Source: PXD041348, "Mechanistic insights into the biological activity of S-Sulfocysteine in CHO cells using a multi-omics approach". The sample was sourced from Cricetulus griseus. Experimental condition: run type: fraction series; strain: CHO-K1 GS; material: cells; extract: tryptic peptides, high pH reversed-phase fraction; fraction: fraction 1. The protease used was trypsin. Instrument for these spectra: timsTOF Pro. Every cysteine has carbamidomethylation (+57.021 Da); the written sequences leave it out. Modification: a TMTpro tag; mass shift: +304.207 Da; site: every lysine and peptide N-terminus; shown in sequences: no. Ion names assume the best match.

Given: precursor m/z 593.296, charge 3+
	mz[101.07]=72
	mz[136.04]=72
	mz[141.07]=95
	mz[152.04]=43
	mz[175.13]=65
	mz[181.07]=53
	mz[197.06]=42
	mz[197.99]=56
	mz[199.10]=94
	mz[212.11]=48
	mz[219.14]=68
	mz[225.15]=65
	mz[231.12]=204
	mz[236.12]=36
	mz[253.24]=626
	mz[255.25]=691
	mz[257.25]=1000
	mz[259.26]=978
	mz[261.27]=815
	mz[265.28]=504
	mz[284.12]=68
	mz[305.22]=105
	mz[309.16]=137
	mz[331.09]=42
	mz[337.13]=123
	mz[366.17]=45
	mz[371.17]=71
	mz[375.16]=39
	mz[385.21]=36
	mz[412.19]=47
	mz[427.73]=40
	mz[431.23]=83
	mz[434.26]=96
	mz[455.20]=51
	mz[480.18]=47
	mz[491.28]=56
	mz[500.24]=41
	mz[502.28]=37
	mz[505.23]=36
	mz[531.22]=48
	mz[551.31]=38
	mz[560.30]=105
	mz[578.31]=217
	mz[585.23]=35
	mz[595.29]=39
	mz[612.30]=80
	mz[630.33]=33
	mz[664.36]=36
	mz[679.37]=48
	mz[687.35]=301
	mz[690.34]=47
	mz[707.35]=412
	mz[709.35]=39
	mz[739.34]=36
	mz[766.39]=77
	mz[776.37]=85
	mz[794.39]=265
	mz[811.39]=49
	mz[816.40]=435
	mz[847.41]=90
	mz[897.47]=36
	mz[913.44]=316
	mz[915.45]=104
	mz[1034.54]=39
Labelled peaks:
m/z 816.40: y7
m/z 707.35: b4
m/z 913.44: y8
m/z 687.35: y6
m/z 794.39: b5
m/z 578.31: b3
m/z 560.30: b3-H2O
m/z 434.26: b1
m/z 847.41: b6-H2O
m/z 776.37: b5-H2O
m/z 431.23: y3
m/z 284.12: internal PEG
m/z 491.28: b2
m/z 502.28: y4
m/z 630.33: y5
Best match: EGSESAPEGQAQQR
Estimated probability: 90%
Modifications: only the fixed ones
Calculated mass: 1776.8563 Da
Matched intensity: 26%
Organism: Cricetulus griseus
Neutral mass: 1776.866 Da
Peptide ends: one end was not made by the enzyme
Residues whose order the peaks leave open: Q12-R14